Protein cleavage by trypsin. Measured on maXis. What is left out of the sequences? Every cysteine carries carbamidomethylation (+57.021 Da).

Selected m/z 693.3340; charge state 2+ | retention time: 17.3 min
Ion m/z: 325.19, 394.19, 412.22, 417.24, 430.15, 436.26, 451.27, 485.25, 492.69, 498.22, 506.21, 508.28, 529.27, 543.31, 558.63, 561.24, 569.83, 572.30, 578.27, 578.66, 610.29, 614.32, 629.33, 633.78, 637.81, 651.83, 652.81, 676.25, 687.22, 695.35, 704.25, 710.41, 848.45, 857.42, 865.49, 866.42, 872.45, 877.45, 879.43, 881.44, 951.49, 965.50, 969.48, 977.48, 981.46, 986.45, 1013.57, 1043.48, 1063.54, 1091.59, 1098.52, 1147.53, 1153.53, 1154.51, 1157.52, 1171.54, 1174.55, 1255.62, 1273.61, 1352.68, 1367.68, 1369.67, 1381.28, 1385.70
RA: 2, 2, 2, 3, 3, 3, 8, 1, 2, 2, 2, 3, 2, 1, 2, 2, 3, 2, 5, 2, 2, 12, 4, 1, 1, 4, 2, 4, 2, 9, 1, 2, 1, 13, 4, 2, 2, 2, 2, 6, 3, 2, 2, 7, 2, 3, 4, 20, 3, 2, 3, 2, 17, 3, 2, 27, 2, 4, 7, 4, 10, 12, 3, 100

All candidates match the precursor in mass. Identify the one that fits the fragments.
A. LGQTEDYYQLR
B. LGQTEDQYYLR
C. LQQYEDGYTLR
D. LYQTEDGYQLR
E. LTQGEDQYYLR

Result: E, LTQGEDQYYLR.

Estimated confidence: 0.90
Identified fragments: 1171.54 = y9 | 1043.48 = y8 | 1153.53 = y9-H2O | 857.42 = y6 | 614.32 = y4 | 451.27 = y3 | 986.45 = y7 | 1154.51 = y9-NH3 | 430.15 = internal QGED | 325.19 = b3-H2O